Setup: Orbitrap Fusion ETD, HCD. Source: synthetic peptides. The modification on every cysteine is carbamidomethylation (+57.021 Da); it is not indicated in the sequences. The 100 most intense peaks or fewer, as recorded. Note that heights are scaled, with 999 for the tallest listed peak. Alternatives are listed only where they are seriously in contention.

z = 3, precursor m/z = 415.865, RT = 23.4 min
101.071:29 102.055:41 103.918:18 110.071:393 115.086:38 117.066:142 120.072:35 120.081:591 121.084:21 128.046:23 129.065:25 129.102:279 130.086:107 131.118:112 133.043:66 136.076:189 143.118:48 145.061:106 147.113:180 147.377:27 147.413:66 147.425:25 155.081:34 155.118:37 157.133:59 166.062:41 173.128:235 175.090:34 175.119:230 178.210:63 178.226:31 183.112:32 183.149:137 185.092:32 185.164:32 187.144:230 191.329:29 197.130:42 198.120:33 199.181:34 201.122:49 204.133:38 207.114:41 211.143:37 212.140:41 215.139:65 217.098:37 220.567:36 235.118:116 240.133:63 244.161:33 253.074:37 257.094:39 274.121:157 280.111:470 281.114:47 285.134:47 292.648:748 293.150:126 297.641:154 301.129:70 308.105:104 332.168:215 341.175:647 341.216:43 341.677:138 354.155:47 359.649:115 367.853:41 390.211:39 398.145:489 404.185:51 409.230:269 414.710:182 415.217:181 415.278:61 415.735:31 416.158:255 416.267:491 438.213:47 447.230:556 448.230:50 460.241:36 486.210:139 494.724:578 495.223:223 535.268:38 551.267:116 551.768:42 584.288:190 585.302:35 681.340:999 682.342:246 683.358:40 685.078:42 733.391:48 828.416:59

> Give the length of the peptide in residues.
Peptide length = 12 residues.

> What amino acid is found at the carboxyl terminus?
Residue: arginine (R).

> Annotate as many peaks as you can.
175.119 (y1 +R), 390.211 (y4 +GTG), 447.230 (y5 +G), 584.288 (y6 +H), 292.648 (y6++), 681.340 (y7 +P), 341.175 (y7++), 828.416 (y8 +F), 494.724 (y9++ +C), 551.267 (y10++ +L), 145.061 (b2 +GS), 332.168 (y7-H2O++), 486.210 (y9-NH3++), 240.133 (b3-H2O), 117.066 (a2), 173.128 (int(SL-CO)), 183.112 (int(SL-H2O)), 201.122 (int(SL)), 235.118 (int(PH)), 274.121 (int(LC)), 280.111 (int(CF-CO)), 308.105 (int(CF)), 110.071 (Imm-H), 120.081 (Imm-F), 133.043 (Imm-C(cam)), 121.084 (Imm-F isotope), 281.114 (int(CF-CO) isotope), 293.150 (y6++ isotope), 341.677 (y7++ isotope), 448.230 (y5 isotope), 495.223 (y9++ isotope), 551.768 (y10++ isotope), 585.302 (y6 isotope), 682.342 (y7 isotope)

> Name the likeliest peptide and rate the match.
GSLCFPHGGTGR (0.99)

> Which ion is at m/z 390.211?
Identity of m/z 390.211: y4 - the last 4 residues (GTGR), charge 1+.

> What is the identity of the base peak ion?
You are looking at y7 at m/z 681.340, which corresponds to the last 7 residues (PHGGTGR), charge 1+.

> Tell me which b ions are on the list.
b2.

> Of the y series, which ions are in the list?
y1, y4, y5, y6, y7, y8, y9 and y10.